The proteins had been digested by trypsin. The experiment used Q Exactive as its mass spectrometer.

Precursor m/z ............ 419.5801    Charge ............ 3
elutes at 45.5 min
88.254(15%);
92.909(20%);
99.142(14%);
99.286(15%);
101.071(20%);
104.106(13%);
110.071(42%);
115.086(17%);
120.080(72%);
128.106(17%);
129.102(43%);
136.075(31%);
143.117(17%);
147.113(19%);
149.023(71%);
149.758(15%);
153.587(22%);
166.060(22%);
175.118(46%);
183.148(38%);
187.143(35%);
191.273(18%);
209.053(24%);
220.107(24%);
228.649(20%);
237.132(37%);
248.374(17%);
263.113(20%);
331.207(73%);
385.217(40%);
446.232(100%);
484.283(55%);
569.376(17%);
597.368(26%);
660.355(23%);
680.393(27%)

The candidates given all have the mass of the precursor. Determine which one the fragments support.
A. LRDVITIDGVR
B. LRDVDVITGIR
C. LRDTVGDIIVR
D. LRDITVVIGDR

Choice A (LRDVITIDGVR).

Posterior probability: 99%
Assigned peaks:
175.118  y1
331.207  y3
385.217  b3
446.232  y4
484.283  b4
569.376  a5
597.368  b5
660.355  y6